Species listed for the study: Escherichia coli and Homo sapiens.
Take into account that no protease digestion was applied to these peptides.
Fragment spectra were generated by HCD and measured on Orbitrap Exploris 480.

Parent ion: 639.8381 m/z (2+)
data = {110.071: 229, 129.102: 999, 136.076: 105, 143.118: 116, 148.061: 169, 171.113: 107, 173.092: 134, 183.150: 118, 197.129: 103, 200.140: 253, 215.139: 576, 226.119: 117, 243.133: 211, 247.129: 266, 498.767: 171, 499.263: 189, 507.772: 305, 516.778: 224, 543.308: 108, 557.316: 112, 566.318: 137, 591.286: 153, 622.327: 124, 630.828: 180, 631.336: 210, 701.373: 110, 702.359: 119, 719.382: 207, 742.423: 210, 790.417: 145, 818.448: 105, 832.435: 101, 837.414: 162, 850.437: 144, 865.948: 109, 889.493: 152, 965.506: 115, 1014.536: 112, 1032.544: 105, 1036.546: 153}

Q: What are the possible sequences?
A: ELAKNYNKAVE
Confidence in the match: 0.99

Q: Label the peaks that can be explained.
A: 215.139: a2, 507.772: b9-H2O^2, 247.129: y2, 200.140: internal-AK, 516.778: b9^2, 243.133: b2, 631.336: precursor-NH3^2, 719.382: b6, 630.828: precursor-H2O^2, 148.061: y1, 837.414: y7, 1036.546: y9, 566.318: b10^2, 143.118: internal-AV-CO, 965.506: y8, 557.316: b10-H2O^2, 1014.536: b9-H2O, 701.373: b6-H2O, 171.113: internal-AV, 136.076: immonium Y, 1032.544: b9

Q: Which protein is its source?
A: 26S proteasome non-ATPase regulatory subunit 14 (PSMD14, O00487, Homo sapiens), residues 250 to 260.